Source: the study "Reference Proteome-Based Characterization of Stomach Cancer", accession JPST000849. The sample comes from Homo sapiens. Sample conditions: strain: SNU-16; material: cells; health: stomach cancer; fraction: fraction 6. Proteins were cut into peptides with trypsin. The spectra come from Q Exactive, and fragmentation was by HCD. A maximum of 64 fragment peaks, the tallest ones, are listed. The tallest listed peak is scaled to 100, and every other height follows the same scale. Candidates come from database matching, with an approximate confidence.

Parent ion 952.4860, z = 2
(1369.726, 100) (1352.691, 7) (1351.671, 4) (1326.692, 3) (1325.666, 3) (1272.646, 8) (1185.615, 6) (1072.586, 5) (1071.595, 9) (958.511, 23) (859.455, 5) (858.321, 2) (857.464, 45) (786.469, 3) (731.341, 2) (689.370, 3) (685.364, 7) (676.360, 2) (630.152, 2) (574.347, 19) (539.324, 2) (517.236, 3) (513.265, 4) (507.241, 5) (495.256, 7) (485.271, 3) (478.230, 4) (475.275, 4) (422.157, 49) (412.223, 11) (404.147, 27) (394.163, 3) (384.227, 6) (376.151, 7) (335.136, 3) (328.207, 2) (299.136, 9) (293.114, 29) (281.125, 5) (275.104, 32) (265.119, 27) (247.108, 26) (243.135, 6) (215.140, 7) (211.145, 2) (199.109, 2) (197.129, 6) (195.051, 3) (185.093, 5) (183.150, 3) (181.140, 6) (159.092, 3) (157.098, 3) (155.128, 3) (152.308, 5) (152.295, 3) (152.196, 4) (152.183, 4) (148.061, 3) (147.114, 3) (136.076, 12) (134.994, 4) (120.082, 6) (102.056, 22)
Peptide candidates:
1. EYEIPSNLTPADVFFR[+6.0201]	99%
Mods: a heavy SILAC label on R16; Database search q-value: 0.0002; Protein: Nuclear pore complex protein Nup133 (NUP133, Q8WUM0); Residues: 676-691; Taxon: Homo sapiens; Neutral mass: 1902.957 Da
Fragment ions: 1369.726 [y12] | 422.157 [b3] | 857.464 [y7] | 275.104 [b2-H2O] | 293.114 [b2] | 265.119 [a2] | 404.147 [b3-H2O] | 958.511 [y8] | 102.056 [a1] | 574.347 [y4] | 136.076 [imm. Y] | 412.223 [int IPSN] | 299.136 [int PSN] | 1071.595 [y9] | 1352.691 [y12-NH3] | 685.364 [y12(2+)] | 215.140 [int LT] | 181.140 [y1] | 243.135 [int EI] | 197.129 [int LT-H2O] | 120.082 [imm. F] | 185.093 [int PS] | 281.125 [int PSN-H2O] | 475.275 [y3] | 513.265 [int PSNLT] | 394.163 [a3] | 689.370 [y5] | 157.098 [int PS-CO] | 183.150 [int IP-CO] | 517.236 [b4-H2O] | 199.109 [int TP] | 328.207 [y2] | 676.360 [y12-H2O(2+)] | 211.145 [int IP]